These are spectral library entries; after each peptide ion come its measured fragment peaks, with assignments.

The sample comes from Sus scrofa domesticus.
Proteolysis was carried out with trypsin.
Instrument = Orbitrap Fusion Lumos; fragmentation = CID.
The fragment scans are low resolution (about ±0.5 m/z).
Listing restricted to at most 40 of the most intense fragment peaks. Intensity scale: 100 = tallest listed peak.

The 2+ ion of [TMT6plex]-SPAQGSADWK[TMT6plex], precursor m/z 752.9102
230.12 9
317.19 13 b1
329.10 14
376.23 11 y1
400.14 6
475.74 8
562.27 89 y2
594.74 8 y9 2+
613.22 10 b4
674.84 8
677.21 7 y3
688.96 9
712.27 10
721.00 51
722.25 7
730.10 6
732.44 7
734.93 13
737.83 7
738.82 8
743.86 32 p-H2O 2+
774.29 6
892.31 14 y6
893.39 14
928.61 20
929.50 7
943.46 100 b8
950.55 7
964.37 24
965.01 8
1022.62 6
1030.48 11
1129.49 9 b9
1188.55 42 y9
1275.63 12
1346.67 16
1347.61 21
1348.58 11
1349.55 9
1350.61 12
Confidence in the match: firm, 99%

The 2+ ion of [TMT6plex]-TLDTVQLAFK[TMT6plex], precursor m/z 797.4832
376.20 30 y1
444.27 14 b2
523.24 35 y2
559.21 82 b3
587.20 23
594.53 50
651.32 22
660.26 22 b4
707.50 28 y4
741.39 14 b5-H2O
747.61 14
752.86 20
756.98 16
759.41 33 b5
764.24 17
765.31 36
768.11 27
771.03 18
775.43 39
776.33 15
779.29 32
785.66 14
788.26 33 p-H2O 2+
788.92 14
835.34 25 y5
870.48 19 b6-NH3
887.38 39 b6
901.16 22
934.69 24 y6
1000.55 36 b7
1007.45 30
1035.68 100 y7
1071.55 37 b8
1150.62 35 y8
1218.60 26 b9
1263.67 24 y9
1364.56 14
1435.69 32
1436.68 36
1438.62 14
Confidence in the match: firm, 99%